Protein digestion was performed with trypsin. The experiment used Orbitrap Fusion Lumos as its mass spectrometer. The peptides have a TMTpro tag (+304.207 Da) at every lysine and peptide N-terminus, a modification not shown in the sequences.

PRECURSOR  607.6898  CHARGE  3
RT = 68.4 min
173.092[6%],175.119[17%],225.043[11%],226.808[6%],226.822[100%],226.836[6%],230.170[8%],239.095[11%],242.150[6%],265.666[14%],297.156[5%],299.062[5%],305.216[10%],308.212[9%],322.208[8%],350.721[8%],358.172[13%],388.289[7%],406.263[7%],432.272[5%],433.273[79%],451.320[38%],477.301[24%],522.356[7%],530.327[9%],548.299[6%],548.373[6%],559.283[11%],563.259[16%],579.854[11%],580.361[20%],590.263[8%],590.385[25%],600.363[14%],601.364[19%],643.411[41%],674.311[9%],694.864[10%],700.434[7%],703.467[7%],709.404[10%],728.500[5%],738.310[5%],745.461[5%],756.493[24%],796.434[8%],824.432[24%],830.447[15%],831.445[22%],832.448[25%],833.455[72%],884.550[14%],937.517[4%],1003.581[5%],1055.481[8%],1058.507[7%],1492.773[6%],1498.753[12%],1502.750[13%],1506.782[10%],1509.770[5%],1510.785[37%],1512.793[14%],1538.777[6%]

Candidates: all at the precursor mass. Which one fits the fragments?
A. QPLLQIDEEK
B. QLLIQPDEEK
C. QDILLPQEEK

A - QPLLQIDEEK. Series b and y, matched ions: 10 for A, 5 for B and 5 for C.

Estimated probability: 99%
Peak annotations: 305.216: tag ion, 433.273: b1, 451.320: y1, 530.327: b2, 580.361: y2, 643.411: b3, 709.404: y3, 728.500: a4, 756.493: b4, 824.432: y4, 884.550: b5, 937.517: y5